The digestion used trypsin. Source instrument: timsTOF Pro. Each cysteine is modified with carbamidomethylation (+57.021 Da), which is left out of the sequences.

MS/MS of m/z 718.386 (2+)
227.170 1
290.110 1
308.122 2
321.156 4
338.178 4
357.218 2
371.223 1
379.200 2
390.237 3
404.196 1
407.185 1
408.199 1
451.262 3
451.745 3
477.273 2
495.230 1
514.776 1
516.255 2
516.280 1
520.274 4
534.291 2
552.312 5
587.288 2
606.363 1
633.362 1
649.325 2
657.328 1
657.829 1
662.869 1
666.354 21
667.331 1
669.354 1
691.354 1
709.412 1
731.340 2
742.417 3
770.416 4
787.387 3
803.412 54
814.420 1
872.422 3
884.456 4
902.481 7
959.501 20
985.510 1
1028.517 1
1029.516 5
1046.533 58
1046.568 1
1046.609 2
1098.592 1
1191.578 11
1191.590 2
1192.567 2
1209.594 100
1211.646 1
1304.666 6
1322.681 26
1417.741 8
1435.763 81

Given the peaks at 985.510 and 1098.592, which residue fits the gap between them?
Subtraction gives 113.082, which matches the residue mass of leucine or isoleucine (L/I) (113.084).

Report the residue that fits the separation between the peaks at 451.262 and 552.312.
Subtraction gives 101.050, which matches the residue mass of threonine (T) (101.048).

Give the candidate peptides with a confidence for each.
  IIYSGVHNTLYR (0.99)

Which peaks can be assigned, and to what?
y2: 338.178
y3: 451.262
y4: 552.312
y5: 666.354
y6: 803.412
y7: 902.481
y7^2: 451.745
y8: 959.501
y9: 1046.533
y10: 1209.594
y11: 1322.681
b3: 390.237
b4: 477.273
b5: 534.291
b6: 633.362
b7: 770.416
b8: 884.456
b9: 985.510
b10: 1098.592
y2-NH3: 321.156
y5-NH3: 649.325
y9-H2O: 1028.517
y9-NH3: 1029.516
y10-H2O: 1191.590
y10-NH3: 1192.567
y11-H2O: 1304.666
b5-H2O: 516.280
a7: 742.417
parent: 1435.763
int(YSG-H2O): 290.110
int(YSG): 308.122
int(GVHN): 408.199

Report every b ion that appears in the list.
b3, b4, b5, b6, b7, b8, b9 and b10.

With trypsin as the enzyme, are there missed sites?
There are none.

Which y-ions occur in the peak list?
y2, y3, y4, y5, y6, y7, y8, y9, y10 and y11.